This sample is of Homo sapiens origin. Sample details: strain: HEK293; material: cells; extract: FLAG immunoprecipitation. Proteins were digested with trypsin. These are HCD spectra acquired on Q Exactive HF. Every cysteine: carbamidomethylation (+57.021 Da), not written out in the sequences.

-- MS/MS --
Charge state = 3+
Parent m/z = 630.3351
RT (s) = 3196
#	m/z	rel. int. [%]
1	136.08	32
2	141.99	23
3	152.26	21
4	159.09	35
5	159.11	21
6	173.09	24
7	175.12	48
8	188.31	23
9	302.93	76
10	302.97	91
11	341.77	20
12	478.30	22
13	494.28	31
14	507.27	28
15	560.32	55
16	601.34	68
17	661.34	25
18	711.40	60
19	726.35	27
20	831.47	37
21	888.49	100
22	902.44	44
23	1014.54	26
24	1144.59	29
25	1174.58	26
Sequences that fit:
1. SKQQIDAMVGSLAGEAKR (prob. 0.90)
Modified residues: none
Cleavages seen: 5 of 17
Taxon: Homo sapiens
Observed mass: 1887.983 Da
Ions assigned:
  175.12 y1
  560.32 y5
  831.47 y8
  888.49 y9
  494.28 y10++
  902.44 b8